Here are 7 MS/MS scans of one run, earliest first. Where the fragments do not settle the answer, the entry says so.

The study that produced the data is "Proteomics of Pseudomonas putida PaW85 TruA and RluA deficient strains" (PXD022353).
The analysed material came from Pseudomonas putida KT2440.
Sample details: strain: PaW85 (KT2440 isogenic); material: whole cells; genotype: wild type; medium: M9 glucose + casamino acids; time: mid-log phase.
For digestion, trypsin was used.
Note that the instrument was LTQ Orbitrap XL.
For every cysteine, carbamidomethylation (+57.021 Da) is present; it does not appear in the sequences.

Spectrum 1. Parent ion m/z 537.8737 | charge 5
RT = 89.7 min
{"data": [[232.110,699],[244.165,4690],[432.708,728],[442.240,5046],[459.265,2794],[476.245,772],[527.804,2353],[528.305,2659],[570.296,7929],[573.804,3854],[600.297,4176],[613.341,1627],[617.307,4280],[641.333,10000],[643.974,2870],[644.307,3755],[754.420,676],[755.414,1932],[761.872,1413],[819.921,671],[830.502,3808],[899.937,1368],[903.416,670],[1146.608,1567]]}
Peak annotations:
b4: 442.240
y4: 476.245
b5: 570.296
y10^2+: 573.804
y15^3+: 600.297
a6: 613.341
b6: 641.333
y16^3+: 643.974
y16^3+ isotope: 644.307
b7: 754.420
y13-17^2+: 761.872
y14^2+: 819.921
y15^2+: 899.937
y10: 1146.608
Proposed sequence: RVADQALMCVQQHPVHSHLVSDR selected as M+2 (prob. 90%)
Modifications: only the fixed ones
Monoisotopic mass: 2682.3231 Da
Share of listed intensity explained: 65%
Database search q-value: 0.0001
Neutral mass: 2684.332 Da (M+2 peak)

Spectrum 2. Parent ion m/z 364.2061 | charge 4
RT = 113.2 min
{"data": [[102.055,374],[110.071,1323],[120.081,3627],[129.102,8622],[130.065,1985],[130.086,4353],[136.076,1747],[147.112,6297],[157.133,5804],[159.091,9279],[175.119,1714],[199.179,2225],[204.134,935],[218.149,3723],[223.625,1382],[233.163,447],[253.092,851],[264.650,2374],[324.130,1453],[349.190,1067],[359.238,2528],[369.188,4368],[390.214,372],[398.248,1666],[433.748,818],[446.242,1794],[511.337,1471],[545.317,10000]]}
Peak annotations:
Imm-E: 102.055
Imm-H: 110.071
y1-18: 129.102
y1-17: 130.086
y1: 147.112
Imm-W: 159.091
a2: 199.179
y2: 218.149
y4^2+: 223.625
y3: 349.190
y4: 446.242
Proposed sequence: ILKEHSLWPMAK selected as M+1 (prob. 90%)
Modifications: none
Monoisotopic mass: 1451.7959 Da
Share of listed intensity explained: 49%
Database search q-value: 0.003
Neutral mass: 1452.795 Da (M+1 peak)

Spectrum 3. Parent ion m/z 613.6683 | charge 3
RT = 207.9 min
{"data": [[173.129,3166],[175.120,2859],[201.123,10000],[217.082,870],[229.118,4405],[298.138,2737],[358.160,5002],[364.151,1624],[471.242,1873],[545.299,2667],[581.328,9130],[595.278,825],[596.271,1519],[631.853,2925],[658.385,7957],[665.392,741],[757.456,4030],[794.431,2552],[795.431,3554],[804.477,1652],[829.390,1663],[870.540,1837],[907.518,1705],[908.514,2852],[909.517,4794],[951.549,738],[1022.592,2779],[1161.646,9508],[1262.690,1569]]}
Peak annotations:
a2: 173.129
y1: 175.120
b2: 201.123
SE internal: 217.082
SEF internal: 364.151
y9^2+: 581.328
y10^2+: 631.853
y9: 1161.646
y10: 1262.690
Proposed sequence: ISEFVTPQMLEFLKR selected as M+1 (prob. 80%)
Neutral mass: 1837.983 Da (M+1 peak)

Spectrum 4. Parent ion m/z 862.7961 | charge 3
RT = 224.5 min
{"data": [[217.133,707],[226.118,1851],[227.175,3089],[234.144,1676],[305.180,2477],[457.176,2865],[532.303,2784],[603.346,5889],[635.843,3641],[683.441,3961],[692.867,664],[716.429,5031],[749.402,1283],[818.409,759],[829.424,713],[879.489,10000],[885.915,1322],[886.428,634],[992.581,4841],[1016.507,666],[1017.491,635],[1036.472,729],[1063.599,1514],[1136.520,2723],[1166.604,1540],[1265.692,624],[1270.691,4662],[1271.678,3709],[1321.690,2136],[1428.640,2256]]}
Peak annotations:
b2-17: 226.118
y2: 234.144
y3: 305.180
y5: 532.303
y6: 603.346
y7: 716.429
b10: 879.489
y9: 992.581
y10: 1063.599
b13: 1166.604
b14: 1265.692
y12: 1321.690
Proposed sequence: NKPVAVVGGGN(deam)TAVEEALYLANIASK (prob. 50%) / N(deam)KPVAVVGGGNTAVEEALYLANIASK (prob. 25%)
The doubt is over which residue is modified.
Neutral mass: 2585.366 Da

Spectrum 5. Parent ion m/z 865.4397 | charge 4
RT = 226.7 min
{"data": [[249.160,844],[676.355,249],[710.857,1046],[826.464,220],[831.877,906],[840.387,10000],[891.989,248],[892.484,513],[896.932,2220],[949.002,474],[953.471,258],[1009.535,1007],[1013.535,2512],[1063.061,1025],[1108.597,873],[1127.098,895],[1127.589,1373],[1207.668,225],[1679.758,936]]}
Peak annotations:
a2: 249.160
b12^2+: 676.355
b13-18^2+: 710.857
y15-17^2+: 831.877
y15^2+: 840.387
y7: 892.484
y16^2+: 896.932
y17^2+: 953.471
y15: 1679.758
Proposed sequence: YLQADFDKVSIASLLLPSGMNGDEDLNQKFK selected as M+2 (prob. 60%)
Neutral mass: 3457.730 Da (M+2 peak)

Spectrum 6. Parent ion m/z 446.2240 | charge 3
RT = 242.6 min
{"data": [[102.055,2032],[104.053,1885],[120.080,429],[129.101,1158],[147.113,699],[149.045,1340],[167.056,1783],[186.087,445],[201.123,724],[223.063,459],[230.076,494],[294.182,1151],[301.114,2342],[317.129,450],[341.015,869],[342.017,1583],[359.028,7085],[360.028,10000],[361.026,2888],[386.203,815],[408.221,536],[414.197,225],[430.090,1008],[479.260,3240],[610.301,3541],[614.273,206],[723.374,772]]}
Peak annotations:
Imm-E: 102.055
Imm-M: 104.053
Imm-F: 120.080
y1-18: 129.101
y1: 147.113
GGA internal: 186.087
b3: 230.076
y2: 294.182
b4: 301.114
MAN internal: 317.129
a5: 386.203
y3: 408.221
b5: 414.197
y4: 479.260
y5: 610.301
b7: 614.273
y6: 723.374
Proposed sequence: N(deam)GGAIAELMANFK (prob. 95%)
Modifications: deamidation on N1
Monoisotopic mass: 1335.6493 Da
Share of listed intensity explained: 42%
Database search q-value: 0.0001
Neutral mass: 1335.650 Da

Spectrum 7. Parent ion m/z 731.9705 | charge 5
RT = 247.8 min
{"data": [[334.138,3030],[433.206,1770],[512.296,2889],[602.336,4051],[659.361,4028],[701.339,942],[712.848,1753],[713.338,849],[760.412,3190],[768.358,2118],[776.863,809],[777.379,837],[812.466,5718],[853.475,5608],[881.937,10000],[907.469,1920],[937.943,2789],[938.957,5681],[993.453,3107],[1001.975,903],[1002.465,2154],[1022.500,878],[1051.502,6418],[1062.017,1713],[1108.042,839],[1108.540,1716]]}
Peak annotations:
y4: 512.296
y5: 659.361
y18^3+: 701.339
y6: 760.412
b9: 853.475
y7: 907.469
y16^2+: 937.943
y17-17^2+: 993.453
y17^2+: 1001.975
y8: 1022.500
y18^2+: 1051.502
y19^2+: 1108.042
y19^2+ isotope: 1108.540
Proposed sequence: ILGPISASNIEVDMIVQNVAHDNTTDFTFTVHR selected as M+1 (prob. 80%) / ILGPISAANIEVDM(ox)IVQNVAHDNTTDFTFTVHR selected as M+1 (prob. 10%)
More than one sequence is compatible with the scan.
Neutral mass: 3654.816 Da (M+1 peak)